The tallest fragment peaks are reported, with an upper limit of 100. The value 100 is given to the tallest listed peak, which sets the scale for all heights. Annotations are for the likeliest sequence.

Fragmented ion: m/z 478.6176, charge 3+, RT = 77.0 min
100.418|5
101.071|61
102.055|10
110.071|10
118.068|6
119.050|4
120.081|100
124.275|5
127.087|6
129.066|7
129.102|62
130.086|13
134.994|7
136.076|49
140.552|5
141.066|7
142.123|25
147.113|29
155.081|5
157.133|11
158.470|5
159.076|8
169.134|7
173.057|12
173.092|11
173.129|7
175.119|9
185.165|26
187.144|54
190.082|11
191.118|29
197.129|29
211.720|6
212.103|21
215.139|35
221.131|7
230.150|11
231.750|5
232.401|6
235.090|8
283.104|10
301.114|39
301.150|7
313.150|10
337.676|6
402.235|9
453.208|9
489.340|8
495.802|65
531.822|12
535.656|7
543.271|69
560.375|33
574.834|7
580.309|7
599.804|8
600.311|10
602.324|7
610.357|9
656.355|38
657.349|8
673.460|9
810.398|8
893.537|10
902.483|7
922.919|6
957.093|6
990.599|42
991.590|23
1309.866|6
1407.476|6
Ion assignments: 147.113: y1; 489.340: y4; 560.375: y5; 673.460: y6; 893.537: y8; 990.599: y9; 495.802: y9++; 574.834: y11++; 610.357: y12++; 215.139: b2; 129.102: y1-H2O; 130.086: y1-NH3; 197.129: b2-H2O; 580.309: b7-H2O; 187.144: a2; 313.150: internal-SAPG; 136.076: Y immonium
Top candidate: LTASAPGYLAITKK [high]
Modified residues: none | Bond coverage: 8 of 13 | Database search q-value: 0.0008 | Species: Mus musculus | Residues the ladder does not order: L1-T2, S4-A5, G7-Y8, I11-K13

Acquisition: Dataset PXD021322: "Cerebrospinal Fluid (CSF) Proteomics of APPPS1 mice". Sampled organism(s): Mus musculus. 5 µL CSF denatured in urea/thiourea, reduced with DTT, alkylated with IAA, digested with LysC and trypsin, desalted on C18 StageTips; label-free 270 min nanoLC on 50 cm PepMap C18, Q Exactive top-10 DDA, two technical replicates. Sample conditions: material: cerebrospinal fluid; time: adult. Digestion: trypsin. For these measurements the instrument was Q Exactive and fragmentation was done by HCD.